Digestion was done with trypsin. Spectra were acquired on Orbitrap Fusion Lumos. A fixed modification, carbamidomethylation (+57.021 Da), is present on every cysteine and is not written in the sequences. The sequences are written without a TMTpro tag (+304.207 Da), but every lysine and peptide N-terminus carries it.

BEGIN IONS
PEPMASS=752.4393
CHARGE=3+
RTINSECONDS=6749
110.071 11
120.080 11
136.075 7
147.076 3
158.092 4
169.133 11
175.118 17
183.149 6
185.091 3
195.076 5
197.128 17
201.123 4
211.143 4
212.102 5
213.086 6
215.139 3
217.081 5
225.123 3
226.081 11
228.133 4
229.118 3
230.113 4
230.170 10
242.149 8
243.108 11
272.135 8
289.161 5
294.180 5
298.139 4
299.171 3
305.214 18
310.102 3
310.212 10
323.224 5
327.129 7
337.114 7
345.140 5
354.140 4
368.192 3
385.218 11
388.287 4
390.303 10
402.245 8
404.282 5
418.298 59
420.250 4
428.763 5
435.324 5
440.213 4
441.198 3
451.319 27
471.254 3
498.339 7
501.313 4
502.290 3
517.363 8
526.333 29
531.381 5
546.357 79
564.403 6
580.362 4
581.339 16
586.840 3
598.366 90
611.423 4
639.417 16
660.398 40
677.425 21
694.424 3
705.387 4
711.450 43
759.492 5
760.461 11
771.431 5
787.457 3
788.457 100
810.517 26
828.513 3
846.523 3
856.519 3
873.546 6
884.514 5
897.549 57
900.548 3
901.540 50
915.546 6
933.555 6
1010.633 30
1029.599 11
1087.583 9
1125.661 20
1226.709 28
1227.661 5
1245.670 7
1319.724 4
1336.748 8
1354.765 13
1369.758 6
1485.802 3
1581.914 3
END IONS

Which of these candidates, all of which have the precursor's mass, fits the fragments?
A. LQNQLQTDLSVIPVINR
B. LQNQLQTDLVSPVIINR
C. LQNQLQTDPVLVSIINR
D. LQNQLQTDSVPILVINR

The answer is A. Matched b and y ions stand at 19 for A, 16 for B, 14 for C and 15 for D.

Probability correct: 99%
Assigned peaks: 158.092 (y1-NH3); 169.133 (internal-PV-CO); 175.118 (y1); 183.149 (internal-IP-CO); 197.128 (internal-PV); 201.123 (internal-LS); 211.143 (internal-IP); 212.102 (internal-QT-H2O); 217.081 (internal-TD); 228.133 (internal-IN); 229.118 (internal-DL); 230.113 (internal-QT); 242.149 (internal-QL); 243.108 (internal-QN); 272.135 (y2-NH3); 289.161 (y2); 305.214 (tag ion); 310.212 (internal-VIP); 327.129 (internal-QTD-H2O); 345.140 (internal-QTD); 385.218 (y3-NH3); 390.303 (a1); 402.245 (y3); 418.298 (b1); 471.254 (internal-QLQT); 501.313 (y4); 546.357 (b2); 581.339 (y5-NH3); 598.366 (y5); 660.398 (b3); 694.424 (y6-NH3); 711.450 (y6); 760.461 (a4); 771.431 (b4-NH3); 788.457 (b4); 810.517 (y7); 873.546 (a5); 884.514 (b5-NH3); 897.549 (y8); 901.540 (b5); 1010.633 (y9); 1029.599 (b6); 1125.661 (y10); 1226.709 (y11); 1227.661 (b8-H2O); 1245.670 (b8); 1336.748 (y12-H2O); 1354.765 (y12)